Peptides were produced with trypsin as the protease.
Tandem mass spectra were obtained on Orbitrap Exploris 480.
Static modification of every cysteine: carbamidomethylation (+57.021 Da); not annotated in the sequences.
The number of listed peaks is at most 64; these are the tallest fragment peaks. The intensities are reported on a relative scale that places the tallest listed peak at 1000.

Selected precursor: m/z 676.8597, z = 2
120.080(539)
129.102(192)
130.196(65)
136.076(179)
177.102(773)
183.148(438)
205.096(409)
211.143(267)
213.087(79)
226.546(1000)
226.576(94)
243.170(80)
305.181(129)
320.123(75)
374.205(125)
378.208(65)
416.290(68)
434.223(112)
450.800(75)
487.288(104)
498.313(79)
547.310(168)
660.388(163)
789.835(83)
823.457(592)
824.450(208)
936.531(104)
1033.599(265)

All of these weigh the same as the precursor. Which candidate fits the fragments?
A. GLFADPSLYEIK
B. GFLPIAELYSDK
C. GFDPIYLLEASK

Answer: C

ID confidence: near certain, 99%
Fragment annotation: imm(F) (120.08), y1-H2O+ (129.10), imm(Y) (136.08), a2+ (177.10), int. PI-CO (183.15), b2+ (205.10), int. PI (211.14), int. DP (213.09), y3+ (305.18), b3+ (320.12), int. PIY (374.21), y4+ (434.22), int. PIYL (487.29), y5+ (547.31), y6+ (660.39), y7+ (823.46), y8+ (936.53), y9+ (1033.60)